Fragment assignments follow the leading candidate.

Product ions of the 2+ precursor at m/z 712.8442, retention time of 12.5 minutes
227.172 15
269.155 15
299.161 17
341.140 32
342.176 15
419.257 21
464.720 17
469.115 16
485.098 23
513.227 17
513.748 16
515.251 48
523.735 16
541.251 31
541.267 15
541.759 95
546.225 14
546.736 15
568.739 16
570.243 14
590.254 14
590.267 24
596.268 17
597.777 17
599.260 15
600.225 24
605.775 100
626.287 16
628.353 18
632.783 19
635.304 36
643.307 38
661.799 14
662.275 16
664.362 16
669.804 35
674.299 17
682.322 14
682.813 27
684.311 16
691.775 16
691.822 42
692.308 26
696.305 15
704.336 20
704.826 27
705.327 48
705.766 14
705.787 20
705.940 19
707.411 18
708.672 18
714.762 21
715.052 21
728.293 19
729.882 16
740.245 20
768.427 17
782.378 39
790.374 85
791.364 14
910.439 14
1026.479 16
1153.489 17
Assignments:
- y4, 515.251
- y5, 643.307
- y6, 790.374
- y9++, 541.267
- y10++, 605.775
- b6, 635.304
- b7, 782.378
- b8, 910.439
- y5-NH3, 626.287
- p-NH3++, 704.336
- internal PNE, 341.140
Peptide call: TLEGPHFQPNER (0.90)
Mods: none | Chemical formula: C62H93N19O20 | Error: -7.4 ppm | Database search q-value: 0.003 | Measured neutral mass: 1423.674 Da | Order taken from the database: T1-L2, G4-H6, P9-R12

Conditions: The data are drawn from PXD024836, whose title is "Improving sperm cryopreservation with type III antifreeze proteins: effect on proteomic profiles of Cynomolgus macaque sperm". Protease used: trypsin. The measurements were made on timsTOF Pro.